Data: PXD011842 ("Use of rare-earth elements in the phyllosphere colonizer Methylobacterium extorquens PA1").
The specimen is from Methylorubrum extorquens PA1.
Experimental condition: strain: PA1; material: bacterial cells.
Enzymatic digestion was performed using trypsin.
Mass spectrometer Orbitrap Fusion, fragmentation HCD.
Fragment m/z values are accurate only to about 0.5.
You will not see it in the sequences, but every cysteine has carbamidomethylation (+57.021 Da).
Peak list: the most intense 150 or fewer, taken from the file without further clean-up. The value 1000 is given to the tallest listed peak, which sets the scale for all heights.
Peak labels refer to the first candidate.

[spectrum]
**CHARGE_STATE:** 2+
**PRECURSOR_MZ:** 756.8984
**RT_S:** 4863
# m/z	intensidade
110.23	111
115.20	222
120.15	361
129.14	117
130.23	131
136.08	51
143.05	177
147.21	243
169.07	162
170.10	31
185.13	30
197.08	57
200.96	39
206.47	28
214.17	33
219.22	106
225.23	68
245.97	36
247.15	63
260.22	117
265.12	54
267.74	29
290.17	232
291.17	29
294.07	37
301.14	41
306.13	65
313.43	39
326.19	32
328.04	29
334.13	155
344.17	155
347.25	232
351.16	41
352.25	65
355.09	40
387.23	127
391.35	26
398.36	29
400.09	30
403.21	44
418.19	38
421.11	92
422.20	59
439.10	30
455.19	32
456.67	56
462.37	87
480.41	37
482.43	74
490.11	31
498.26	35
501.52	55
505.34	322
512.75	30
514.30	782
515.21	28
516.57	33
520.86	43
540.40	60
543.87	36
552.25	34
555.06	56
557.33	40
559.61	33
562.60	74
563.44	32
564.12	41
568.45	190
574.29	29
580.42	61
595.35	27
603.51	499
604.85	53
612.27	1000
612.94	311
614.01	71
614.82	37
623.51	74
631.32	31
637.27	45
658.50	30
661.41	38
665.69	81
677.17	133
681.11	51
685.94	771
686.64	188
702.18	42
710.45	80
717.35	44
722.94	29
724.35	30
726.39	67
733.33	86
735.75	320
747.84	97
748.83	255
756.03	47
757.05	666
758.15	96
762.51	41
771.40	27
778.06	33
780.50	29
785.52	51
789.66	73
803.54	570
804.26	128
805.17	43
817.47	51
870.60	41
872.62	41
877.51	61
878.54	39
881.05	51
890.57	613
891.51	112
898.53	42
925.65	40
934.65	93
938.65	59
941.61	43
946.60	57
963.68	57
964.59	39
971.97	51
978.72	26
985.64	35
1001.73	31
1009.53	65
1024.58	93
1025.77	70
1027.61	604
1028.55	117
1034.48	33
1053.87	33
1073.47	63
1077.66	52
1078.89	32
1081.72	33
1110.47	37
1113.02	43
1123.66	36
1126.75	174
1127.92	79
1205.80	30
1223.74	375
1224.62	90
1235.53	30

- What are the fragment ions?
  612.27 y11^2
514.30 y9^2
685.94 y12^2
890.57 y8
1027.61 y9
803.54 y7
603.51 y11-18^2
1223.74 y11
120.15 immonium F
147.21 y1
347.25 y3
290.17 b2
115.20 a1
143.05 b1
1126.75 y10
677.17 y12-18^2
130.23 y1-17
387.23 b3
129.14 y1-18
260.22 y2
1028.55 y9 iso1
891.51 y8 iso1
110.23 immonium H
747.84 p-18^2
1224.62 y11 iso1
462.37 y4
710.45 b6
1127.92 y10 iso1
623.51 b5
785.52 y7-18

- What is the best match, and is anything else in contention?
  (carb)-VFPVHSPMIDSIK
Confidence in the match: 90%

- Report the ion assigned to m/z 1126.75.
  m/z 1126.75 is due to y10, that is, the last 10 residues (VHSPMIDSIK), charge 1+.

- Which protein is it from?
  Large ribosomal subunit protein bL19 (rplS, A9W963), residues 75 to 87.

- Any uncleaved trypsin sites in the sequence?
  There are none.

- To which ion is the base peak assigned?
  The signal at m/z 612.27 corresponds to y11^2, namely the last 11 residues (PVHSPMIDSIK), charge 2+.